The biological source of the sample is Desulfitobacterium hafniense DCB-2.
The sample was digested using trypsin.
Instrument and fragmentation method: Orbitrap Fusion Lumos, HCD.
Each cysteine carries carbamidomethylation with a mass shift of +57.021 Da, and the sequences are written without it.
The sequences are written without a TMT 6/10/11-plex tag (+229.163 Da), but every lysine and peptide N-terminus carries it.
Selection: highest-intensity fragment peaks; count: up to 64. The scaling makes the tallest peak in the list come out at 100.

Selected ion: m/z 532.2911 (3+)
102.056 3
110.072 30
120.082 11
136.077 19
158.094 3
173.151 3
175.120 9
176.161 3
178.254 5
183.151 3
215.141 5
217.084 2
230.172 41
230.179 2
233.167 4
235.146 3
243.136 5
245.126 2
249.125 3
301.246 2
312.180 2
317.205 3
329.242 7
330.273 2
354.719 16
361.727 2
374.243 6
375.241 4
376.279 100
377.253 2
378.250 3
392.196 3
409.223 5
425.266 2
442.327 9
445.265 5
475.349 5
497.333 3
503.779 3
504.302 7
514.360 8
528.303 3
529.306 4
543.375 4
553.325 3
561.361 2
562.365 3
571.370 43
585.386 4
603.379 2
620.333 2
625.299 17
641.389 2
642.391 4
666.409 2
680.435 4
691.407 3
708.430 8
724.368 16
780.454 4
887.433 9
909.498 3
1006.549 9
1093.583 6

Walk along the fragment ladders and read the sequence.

The precursor, m/z 532.2911 with charge state 3+, has neutral mass 1593.851 Da.

Series: y; read from: C-terminus; start: water plus a proton (19.018):
y1 175.120: +156.102 = R
y3 409.223: +234.103 = tentatively A + Y, or F + S, or H + P, order unknown
y5 625.299: +216.076 = tentatively D + T, or E + S, order unknown
y6 724.368: +99.069 = V
y7 887.433: +163.065 = Y
Step from the last y ion to MH+: 707.43 = residues not identified by this step

Beginning at a proton (1.007), read the b ions from the N-terminus:
b1 329.242: +328.235 = V with the terminal +229.16
b2 442.327: +113.085 = L/I
b3 571.370: +129.043 = E
b4 708.430: +137.060 = H

So far the sequence reads VLEHYV(216.076 Da)(234.103 Da)R, with masses in place of the unread parts. Leu and Ile weigh the same, so both are written L.

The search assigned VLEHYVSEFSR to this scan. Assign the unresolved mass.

Gap 216.076 -> SE (216.075)
Gap 234.103 -> FS (234.100)
The peptide's calculated mass is 1593.835 Da.

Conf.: high
Peak assignments: 102.06 = imm E; 110.07 = imm H; 120.08 = imm F; 136.08 = imm Y; 158.09 = y1-NH3; 175.12 = y1; 215.14 = internal LE-CO; 217.08 = internal SE; 230.17 = whole tag; 243.14 = internal LE; 245.13 = y2-NH3; 301.25 = a1; 329.24 = b1; 354.72 = b4++; 392.20 = y3-NH3; 409.22 = y3; 442.33 = b2; 529.31 = b7++; 543.38 = a3; 571.37 = b3; 625.30 = y5; 680.44 = a4; 708.43 = b4; 724.37 = y6; 887.43 = y7